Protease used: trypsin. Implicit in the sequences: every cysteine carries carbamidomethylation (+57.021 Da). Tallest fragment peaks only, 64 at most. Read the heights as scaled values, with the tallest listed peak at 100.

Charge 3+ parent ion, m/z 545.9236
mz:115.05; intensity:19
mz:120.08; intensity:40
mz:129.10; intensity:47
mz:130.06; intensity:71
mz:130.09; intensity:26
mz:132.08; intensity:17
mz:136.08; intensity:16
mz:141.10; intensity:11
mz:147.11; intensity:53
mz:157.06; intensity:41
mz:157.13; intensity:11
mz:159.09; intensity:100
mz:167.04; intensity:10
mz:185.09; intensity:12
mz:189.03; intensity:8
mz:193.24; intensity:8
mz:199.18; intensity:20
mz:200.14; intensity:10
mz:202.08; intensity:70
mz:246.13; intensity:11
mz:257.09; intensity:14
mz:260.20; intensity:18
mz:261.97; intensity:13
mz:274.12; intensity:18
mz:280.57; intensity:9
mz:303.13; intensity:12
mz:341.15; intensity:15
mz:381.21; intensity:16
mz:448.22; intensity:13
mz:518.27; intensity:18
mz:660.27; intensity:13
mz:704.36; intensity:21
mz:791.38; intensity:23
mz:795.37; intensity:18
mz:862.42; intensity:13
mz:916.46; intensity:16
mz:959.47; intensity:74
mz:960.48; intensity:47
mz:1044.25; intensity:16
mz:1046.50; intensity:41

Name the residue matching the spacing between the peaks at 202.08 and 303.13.
The residue mass of threonine (T) is 101.05, which matches the gap of 101.05.

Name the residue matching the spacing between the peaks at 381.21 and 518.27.
A residue mass of 137.06, that of histidine (H), matches the observed gap of 137.06.

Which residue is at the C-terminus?
Lysine (K)

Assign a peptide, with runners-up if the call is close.
SNTTWSPASWHSFK
Probability: 0.99

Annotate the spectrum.
147.11  y1
381.21  y3
518.27  y4
704.36  y5
791.38  y6
862.42  y7
959.47  y8
1046.50  y9
202.08  b2
303.13  b3
129.10  y1-H2O
130.09  y1-NH3
660.27  b6-NH3
185.09  internal-SP
246.13  internal-WS-CO
274.12  internal-WS
120.08  imm. F
159.09  imm. W

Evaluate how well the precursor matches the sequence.
A theoretical m/z of 545.9232 puts the error at +0.7 ppm.

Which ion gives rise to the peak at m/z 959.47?
Ion y8 is the peak at m/z 959.47: the last 8 residues (PASWHSFK), charge 1+.